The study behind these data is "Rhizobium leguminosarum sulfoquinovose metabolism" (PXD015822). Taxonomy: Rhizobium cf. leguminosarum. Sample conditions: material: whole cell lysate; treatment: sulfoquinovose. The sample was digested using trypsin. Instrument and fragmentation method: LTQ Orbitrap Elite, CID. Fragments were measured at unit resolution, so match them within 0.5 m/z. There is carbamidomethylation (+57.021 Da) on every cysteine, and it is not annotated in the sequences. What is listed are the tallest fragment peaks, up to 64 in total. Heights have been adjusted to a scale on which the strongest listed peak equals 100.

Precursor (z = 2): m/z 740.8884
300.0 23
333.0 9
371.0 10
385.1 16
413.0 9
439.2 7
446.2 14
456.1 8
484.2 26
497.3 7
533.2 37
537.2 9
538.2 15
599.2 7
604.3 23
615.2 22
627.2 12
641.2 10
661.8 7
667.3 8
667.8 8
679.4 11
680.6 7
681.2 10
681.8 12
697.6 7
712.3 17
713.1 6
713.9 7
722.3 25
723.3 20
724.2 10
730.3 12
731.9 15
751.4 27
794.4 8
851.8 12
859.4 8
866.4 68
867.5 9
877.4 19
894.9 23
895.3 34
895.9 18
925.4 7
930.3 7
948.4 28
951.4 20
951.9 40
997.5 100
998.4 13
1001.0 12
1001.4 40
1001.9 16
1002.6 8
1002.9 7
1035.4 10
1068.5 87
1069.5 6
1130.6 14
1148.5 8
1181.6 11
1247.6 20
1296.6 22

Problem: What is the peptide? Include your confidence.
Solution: LADLAMDFASIVSK [0.99]

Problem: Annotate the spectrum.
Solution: 333.0 is y3 | 446.2 is y4 | 533.2 is y5 | 604.3 is y6 | 751.4 is y7 | 866.4 is y8 | 997.5 is y9 | 1068.5 is y10 | 1181.6 is y11 | 1296.6 is y12 | 300.0 is b3 | 413.0 is b4 | 484.2 is b5 | 615.2 is b6 | 730.3 is b7 | 877.4 is b8 | 948.4 is b9 | 1035.4 is b10 | 1148.5 is b11 | 1247.6 is b12 | 712.3 is b7-18 | 859.4 is b8-18 | 930.3 is b9-18 | 1130.6 is b11-18 | 385.1 is a4 | 456.1 is a5 | 731.9 is p-18^2 | 867.5 is y8 iso1 | 998.4 is y9 iso1 | 1069.5 is y10 iso1

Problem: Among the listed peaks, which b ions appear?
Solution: b3, b4, b5, b6, b7, b8, b9, b10, b11 and b12.

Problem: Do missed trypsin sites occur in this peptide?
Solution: Zero missed sites.